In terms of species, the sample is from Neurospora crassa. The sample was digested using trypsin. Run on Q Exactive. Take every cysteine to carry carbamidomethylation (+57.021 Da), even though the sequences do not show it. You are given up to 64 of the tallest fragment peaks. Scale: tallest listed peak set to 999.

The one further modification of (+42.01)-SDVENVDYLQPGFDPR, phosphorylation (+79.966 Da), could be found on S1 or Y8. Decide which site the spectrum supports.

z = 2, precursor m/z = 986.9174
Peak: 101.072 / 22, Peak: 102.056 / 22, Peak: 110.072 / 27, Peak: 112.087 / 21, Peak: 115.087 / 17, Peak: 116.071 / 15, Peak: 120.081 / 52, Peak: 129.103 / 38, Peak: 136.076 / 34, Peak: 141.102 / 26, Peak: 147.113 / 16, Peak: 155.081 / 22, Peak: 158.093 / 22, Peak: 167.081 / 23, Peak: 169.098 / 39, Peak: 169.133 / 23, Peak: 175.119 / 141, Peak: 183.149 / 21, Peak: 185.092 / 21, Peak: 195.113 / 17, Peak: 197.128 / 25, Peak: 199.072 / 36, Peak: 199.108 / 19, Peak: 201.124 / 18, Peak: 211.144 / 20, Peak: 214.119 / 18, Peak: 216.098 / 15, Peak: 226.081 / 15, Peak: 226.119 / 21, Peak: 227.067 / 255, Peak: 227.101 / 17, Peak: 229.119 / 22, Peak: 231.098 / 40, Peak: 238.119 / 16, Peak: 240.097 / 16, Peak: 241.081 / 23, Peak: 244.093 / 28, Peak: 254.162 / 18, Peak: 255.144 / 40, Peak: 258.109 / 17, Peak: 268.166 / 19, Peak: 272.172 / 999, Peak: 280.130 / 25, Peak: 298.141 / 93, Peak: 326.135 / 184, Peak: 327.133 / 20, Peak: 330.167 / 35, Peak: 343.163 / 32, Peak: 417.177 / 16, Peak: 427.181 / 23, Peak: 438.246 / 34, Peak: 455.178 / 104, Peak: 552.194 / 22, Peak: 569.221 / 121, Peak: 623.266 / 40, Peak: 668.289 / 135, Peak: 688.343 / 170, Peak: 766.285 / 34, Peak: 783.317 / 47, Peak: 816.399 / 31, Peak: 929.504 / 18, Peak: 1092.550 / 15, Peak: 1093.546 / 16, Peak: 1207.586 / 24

y9 at 1092.550 and y10 at 1207.586 can be matched with the modification on S1, but not with it on Y8. Site assignment: S1 ((+42.01)-S(+79.97)DVENVDYLQPGFDPR).

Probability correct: 0.99
Peaks accounted for:
- 101.07: imm. Q
- 102.06: imm. E
- 112.09: imm. R-NH3
- 120.08: imm. F
- 136.08: imm. Y
- 155.08: internal PG
- 158.09: y1-NH3
- 175.12: y1
- 201.12: internal VE-CO
- 214.12: internal NV
- 216.10: internal EN-CO
- 226.08: internal EN-H2O
- 226.12: internal QP
- 227.07: b2-H3PO4
- 229.12: internal VE
- 244.09: internal EN
- 254.16: y2-H2O
- 255.14: y2-NH3
- 272.17: y2
- 326.14: b3-H3PO4
- 343.16: internal VEN
- 417.18: internal PGFD
- 455.18: b4-H3PO4
- 569.22: b5-H3PO4
- 668.29: b6-H3PO4
- 688.34: y6
- 783.32: b7-H3PO4
- 816.40: y7
- 1092.55: y9
- 1093.55: y9 isotope
- 1207.59: y10